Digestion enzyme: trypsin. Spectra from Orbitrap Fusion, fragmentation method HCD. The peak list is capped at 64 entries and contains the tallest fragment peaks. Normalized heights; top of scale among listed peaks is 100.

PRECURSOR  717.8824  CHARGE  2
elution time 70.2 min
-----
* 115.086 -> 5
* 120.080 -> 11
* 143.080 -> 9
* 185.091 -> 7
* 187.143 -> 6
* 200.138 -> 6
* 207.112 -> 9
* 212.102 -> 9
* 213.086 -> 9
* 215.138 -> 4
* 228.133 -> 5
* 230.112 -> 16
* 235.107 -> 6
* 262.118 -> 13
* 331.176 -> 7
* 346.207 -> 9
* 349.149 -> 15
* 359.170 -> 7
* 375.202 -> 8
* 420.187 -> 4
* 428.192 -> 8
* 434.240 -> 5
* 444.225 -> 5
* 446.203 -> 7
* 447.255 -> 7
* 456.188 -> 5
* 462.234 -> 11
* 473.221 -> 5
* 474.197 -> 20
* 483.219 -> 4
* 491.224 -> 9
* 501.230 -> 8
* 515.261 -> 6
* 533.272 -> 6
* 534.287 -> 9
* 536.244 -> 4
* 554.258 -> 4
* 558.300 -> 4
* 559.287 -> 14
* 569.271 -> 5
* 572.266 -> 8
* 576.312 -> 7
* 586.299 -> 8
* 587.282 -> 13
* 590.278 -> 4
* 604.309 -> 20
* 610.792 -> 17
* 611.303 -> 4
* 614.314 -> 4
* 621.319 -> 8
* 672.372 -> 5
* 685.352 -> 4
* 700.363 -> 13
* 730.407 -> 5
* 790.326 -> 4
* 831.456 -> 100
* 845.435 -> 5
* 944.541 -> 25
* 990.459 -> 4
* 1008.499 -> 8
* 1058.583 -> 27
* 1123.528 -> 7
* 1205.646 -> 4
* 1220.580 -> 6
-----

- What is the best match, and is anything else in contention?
  1) AASFNIIPSSTGAAK | 99%

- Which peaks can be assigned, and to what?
  831.456: y9, 1058.583: y11, 944.541: y10, 604.309: b6, 474.197: b5-NH3, 230.112: b3, 349.149: int(SFN), 587.282: b6-NH3, 262.118: int(FN), 700.363: b7-NH3, 462.234: int(SFNI), 120.080: Imm-F, 207.112: int(SF-CO), 491.224: b5, 212.102: b3-H2O, 346.207: y4, 143.080: b2, 534.287: y6, 501.230: int(PSSTGA), 586.299: b6-H2O, 621.319: y7, 375.202: int(FNI), 359.170: b4-H2O, 447.255: y5, 576.312: a6, 185.091: int(PS), 200.138: y2-H2O, 235.107: int(SF), 228.133: int(NI), 115.086: a2, 420.187: int(ASFN), 1205.646: y12
Another precursor seems to contribute: LTPDYDALDVANK, 2+, precursor 717.86. Ions: 215.138: b2, 590.278: b5, 730.407: y7, 845.435: y8, 1008.499: y9, 1123.528: y10, 1220.580: y11